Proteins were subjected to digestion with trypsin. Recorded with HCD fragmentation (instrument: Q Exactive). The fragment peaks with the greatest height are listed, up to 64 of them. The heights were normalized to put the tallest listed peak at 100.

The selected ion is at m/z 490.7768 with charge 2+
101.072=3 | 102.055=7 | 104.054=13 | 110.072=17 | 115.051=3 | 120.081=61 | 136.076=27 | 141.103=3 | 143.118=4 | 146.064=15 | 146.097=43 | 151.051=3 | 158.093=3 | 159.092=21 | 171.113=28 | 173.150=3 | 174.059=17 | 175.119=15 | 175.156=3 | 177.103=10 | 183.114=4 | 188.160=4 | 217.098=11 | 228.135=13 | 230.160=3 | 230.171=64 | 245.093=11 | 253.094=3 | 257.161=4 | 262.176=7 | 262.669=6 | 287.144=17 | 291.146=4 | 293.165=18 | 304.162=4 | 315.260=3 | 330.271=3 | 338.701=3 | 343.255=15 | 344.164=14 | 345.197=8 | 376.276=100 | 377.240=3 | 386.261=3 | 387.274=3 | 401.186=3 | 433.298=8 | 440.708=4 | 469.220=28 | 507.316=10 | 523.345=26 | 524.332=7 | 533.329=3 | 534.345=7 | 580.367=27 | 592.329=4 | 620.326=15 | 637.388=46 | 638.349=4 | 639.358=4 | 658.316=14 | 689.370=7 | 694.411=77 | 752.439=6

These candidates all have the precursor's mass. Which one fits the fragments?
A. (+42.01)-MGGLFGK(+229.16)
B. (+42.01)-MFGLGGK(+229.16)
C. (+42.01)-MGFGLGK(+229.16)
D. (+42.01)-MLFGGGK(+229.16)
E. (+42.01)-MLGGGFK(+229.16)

E ((+42.01)-MLGGGFK(+229.16)).

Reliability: confident
Peak identities: 104.054 immonium M; 115.051 internal GG; 120.081 immonium F; 143.118 internal LG-CO; 146.064 a1; 171.113 internal LG; 174.059 b1; 228.135 internal LGG; 230.171 cleaved tag; 287.144 b2; 344.164 b3; 376.276 y1; 401.186 b4; 523.345 y2; 580.367 y3; 637.388 y4; 694.411 y5